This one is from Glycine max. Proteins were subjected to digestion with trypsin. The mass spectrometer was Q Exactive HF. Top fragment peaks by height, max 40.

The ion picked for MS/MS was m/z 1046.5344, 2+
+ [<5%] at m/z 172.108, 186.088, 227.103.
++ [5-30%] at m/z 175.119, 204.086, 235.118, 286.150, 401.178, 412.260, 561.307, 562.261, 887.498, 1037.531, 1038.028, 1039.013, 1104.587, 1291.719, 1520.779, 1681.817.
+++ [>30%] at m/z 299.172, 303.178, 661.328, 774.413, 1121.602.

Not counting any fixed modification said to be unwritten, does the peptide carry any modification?
Yes, list carbamidomethylation on C5.

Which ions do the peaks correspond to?
175.119,y1
303.178,y2
562.261,y5
661.328,y6
774.413,y7
887.498,y8
1121.602,y10
561.307,y10++
1291.719,y12
1520.779,y15
186.088,b2
299.172,b3
412.260,b4
286.150,y2-NH3
401.178,y3-NH3
1104.587,y10-NH3
1037.531,parent-H2O++
1038.028,parent-NH3++
235.118,int(PH)

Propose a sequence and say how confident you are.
{"QGLLC(+57.02)GGDGLPHLIVSGDQR": 0.99}

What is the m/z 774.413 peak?
The peak at m/z 774.413 belongs to y7, i.e. the last 7 residues (IVSGDQR), charge 1+.